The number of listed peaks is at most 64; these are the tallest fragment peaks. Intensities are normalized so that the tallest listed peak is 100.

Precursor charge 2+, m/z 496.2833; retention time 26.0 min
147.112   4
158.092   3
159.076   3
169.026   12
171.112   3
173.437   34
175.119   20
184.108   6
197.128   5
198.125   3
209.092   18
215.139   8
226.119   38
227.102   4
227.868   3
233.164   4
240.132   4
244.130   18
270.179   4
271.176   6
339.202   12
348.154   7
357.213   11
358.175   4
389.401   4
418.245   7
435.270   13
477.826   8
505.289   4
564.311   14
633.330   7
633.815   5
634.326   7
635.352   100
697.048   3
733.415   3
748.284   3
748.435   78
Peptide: DKIAEFIR, probability 0.99
Calculated mass: 990.5498 Da; Share of listed intensity explained: 68%; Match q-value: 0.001; Organism: Clostridioides difficile; Measured neutral mass: 990.552 Da; Stretches of unproven order: D1-K2, F6-I7
Matched peaks:
- 635.352: y5
- 748.435: y6
- 226.119: b2-H2O
- 175.119: y1
- 244.130: b2
- 564.311: y4
- 435.270: y3
- 339.202: b3-H2O
- 357.213: b3
- 348.154: internal AEF
- 418.245: y3-NH3
- 271.176: y2-NH3
- 227.102: b2-NH3
- 158.092: y1-NH3

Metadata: The origin of the sample is Clostridioides difficile 630. Sample details: strain: 630; material: cell lysate; extract: RNA-bait pull-down eluate (streptavidin beads). The protein sample was treated with trypsin for digestion. The mass spectrometer used was Orbitrap Fusion, with HCD as the fragmentation method.